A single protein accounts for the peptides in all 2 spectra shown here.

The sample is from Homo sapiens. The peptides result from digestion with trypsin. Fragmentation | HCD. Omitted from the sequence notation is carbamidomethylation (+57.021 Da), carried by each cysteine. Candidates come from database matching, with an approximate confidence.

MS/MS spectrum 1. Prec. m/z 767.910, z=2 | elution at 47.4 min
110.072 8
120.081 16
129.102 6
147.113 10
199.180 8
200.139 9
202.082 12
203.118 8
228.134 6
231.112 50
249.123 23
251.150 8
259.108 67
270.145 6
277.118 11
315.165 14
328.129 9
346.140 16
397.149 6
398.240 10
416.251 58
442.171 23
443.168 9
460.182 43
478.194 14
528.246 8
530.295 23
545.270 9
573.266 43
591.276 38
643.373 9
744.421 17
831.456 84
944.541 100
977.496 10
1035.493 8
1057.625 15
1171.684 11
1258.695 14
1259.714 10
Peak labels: 147.113 [y1+ +K], 416.251 [y4+ +PTA], 530.295 [y5+ +N], 643.373 [y6+ +L], 744.421 [y7+ +T], 831.456 [y8+ +S], 944.541 [y9+ +I], 1057.625 [y10+ +I], 1258.695 [y12+ +SN], 277.118 [b2+ +[Acetyl]-SF], 478.194 [b4+ +SN], 591.276 [b5+ +I], 129.102 [y1-H2O+], 200.139 [y2-H2O+], 398.240 [y4-H2O+], 259.108 [b2-H2O+], 346.140 [b3-H2O+], 460.182 [b4-H2O+], 573.266 [b5-H2O+], 249.123 [a2+], 202.082 [internal SN], 228.134 [internal NI], 270.145 [internal PTA], 315.165 [internal SNI], 120.081 [imm. F]
Potential peptides: {"[Acetyl]-SFSNIISTLNPTAK": "high"}

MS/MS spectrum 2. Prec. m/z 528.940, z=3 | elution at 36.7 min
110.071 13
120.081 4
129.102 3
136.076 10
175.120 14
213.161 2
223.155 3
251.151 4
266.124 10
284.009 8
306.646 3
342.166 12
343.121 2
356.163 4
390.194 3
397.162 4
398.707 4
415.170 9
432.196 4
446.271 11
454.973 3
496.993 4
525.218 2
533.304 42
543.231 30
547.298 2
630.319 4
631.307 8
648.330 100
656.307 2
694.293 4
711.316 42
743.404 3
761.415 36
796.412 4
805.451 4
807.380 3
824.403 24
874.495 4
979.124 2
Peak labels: 175.120 [y1+ +R], 446.271 [y4+ +SAL], 533.304 [y5+ +S], 648.330 [y6+ +N[Deamidated]], 761.415 [y7+ +L], 874.495 [y8+ +I], 415.170 [b3+ +NYH], 543.231 [b4+ +Q], 711.316 [b6+ +PA], 356.163 [b6++], 824.403 [b7+ +I], 630.319 [y6-H2O+], 631.307 [y6-NH3+], 743.404 [y7-H2O+], 397.162 [b3-H2O+], 525.218 [b4-H2O+], 694.293 [b6-NH3+], 807.380 [b7-NH3+], 796.412 [a7+], 266.124 [internal HQ], 110.071 [imm. H], 136.076 [imm. Y]
Potential peptides: {"NYHQPAILN[Deamidated]SSALR": "high"}

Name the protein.
Glutaminyl-peptide cyclotransferase (QPCT, Q16769).

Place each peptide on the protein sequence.
NYHQPAILNSSALR (41-54), SFSNIISTLNPTAK (119-132).

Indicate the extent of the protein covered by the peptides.
28 of 361 residues (8%).